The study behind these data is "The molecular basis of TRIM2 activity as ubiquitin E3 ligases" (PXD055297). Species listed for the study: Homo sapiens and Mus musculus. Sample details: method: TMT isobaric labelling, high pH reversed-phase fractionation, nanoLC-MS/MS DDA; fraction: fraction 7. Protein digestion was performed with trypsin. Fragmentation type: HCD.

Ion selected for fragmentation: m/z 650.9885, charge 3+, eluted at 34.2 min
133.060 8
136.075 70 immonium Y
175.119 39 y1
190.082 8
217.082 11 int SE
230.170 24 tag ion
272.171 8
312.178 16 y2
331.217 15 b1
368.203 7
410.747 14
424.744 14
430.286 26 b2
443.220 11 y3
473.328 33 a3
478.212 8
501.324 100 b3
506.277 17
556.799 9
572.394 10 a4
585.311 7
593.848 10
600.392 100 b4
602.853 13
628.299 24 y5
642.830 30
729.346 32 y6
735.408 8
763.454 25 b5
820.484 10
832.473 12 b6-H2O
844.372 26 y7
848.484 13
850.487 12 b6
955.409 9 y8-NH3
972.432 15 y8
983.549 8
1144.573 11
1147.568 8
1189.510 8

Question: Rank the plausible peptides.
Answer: (+229.16)-TVAVYSEQDTGQMHR
Match confidence: very high
Lower-ranked matches: nothing close

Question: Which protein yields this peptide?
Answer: Pyruvate carboxylase, mitochondrial (Pc, Q05920, Mus musculus), residues 63 to 77; it is shared, with other genes numbering 1.

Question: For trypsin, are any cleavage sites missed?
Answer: None were missed.